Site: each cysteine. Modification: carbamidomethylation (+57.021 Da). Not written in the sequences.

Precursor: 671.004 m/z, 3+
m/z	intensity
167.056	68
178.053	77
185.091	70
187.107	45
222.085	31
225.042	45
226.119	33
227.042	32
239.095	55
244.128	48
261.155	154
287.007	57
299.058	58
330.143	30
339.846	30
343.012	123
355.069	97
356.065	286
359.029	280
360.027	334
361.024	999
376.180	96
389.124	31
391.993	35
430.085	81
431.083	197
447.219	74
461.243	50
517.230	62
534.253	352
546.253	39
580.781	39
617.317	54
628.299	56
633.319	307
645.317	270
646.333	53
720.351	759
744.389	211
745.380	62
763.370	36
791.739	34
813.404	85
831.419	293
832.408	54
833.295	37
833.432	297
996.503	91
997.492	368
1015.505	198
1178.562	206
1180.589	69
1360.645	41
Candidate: KSSENVVSPSYLSVSADNK [99%]
Modifications: none; Monoisotopic mass: 2009.9906 Da; Backbone bonds with an ion: 12 of 18; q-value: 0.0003; From protein: 6-phosphogluconolactonase (Fjoh_2451, A5FH49); Position in protein: 55-73; Taxon: Flavobacterium johnsoniae; Precursor neutral mass: 2009.990 Da; Order not fixed by the main ion series: K1-N5, P9-S10, N18-K19
Annotated peaks: y2 = 261.155, y3 = 376.180, y4 = 447.219, y5 = 534.253, y6 = 633.319, y7 = 720.351, y8 = 833.432, y9 = 996.503, y11 = 1180.589, b5 = 546.253, b6 = 645.317, b7 = 744.389, b8 = 831.419, b10 = 1015.505, b11 = 1178.562, b12^2 = 646.333, y2-NH3 = 244.128, y5-NH3 = 517.230, b6-NH3 = 628.299, b8-H2O = 813.404, b10-H2O = 997.492, b11-H2O^2 = 580.781, internal-SP = 185.091, internal-VS = 187.107

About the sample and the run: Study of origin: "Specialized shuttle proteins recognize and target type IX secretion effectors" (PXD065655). Taxon: Flavobacterium johnsoniae. Recorded for this sample: strain: CJ1827 (streptomycin-resistant derivative of ATCC 17061); material: cell lysate; medium: Casitone Yeast Extract (CYE); extract: anti-GFP co-immunoprecipitation after DSSO cross-linking. Digestion was done with trypsin. Spectra from Q Exactive Plus. Processing: isotope clusters collapsed and converted to charge 1; other peaks left as measured.